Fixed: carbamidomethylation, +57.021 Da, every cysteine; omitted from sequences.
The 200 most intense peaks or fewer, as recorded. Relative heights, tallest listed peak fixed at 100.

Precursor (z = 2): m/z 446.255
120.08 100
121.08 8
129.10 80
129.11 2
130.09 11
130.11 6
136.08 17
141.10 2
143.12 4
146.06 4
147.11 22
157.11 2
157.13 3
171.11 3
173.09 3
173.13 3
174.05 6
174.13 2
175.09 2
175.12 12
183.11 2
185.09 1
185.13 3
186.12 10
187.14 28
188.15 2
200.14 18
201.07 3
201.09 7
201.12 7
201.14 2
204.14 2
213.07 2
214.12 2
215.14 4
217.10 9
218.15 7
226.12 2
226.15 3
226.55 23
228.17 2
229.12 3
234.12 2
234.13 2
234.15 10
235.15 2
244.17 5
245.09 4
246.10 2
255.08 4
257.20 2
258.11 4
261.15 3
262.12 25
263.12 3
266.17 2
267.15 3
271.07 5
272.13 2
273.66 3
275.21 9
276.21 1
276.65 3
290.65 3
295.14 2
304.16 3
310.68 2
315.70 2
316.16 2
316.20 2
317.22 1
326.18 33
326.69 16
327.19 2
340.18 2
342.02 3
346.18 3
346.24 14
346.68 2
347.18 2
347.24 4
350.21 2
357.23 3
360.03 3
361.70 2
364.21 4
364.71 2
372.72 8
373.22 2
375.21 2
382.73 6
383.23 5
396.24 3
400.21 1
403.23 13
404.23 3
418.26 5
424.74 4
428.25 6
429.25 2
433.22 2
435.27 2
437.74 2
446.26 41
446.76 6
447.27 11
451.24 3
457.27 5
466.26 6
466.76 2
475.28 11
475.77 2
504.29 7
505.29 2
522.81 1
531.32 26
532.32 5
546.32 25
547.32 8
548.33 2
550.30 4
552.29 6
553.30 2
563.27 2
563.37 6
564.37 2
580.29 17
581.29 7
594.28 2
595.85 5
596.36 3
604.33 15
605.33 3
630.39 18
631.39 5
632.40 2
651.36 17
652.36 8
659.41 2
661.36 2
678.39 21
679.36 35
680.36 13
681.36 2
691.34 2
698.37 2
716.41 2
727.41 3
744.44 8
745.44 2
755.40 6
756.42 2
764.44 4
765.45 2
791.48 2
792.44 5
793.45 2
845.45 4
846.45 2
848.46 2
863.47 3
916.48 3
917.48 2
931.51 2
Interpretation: FNVKVER
Conf.: confident, 99%
Molecular formula: C40H66N12O11 | Monoisotopic mass: 890.4974 Da | Backbone bonds with an ion: 6 of 6 | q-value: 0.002 | From protein: Large ribosomal subunit protein uL23 (rplW, H9UD95) | Neutral mass: 890.495 Da | Specificity: one end was not made by the enzyme
Peaks accounted for:
y1 +R	175.12
y2 +E	304.16
y3 +V	403.23
y4 +K	531.32
y4^2	266.17
y5 +V	630.39
y5^2	315.70
y6 +N	744.44
y6^2	372.72
b2 +FN	262.12
y1-H2O	157.11
y6-NH3	727.41
y6-NH3^2	364.21
b2-NH3	245.09
a2	234.12
precursor-NH3^2	437.74
immonium F	120.08
immonium R	129.11
immonium F iso1	121.08
b2 iso1	263.12
y6-NH3^2 iso1	364.71
y6^2 iso1	373.22
y3 iso1	404.23
y5 iso1	631.39
y5 iso2	632.40
y6 iso1	745.44

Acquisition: Material from Fervidobacterium pennivorans DSM 9078 was analysed. Experimental condition: strain: DSM 9078; genome: CP003260. Proteolytic enzyme: trypsin. Acquisition was done on Orbitrap Exploris 480.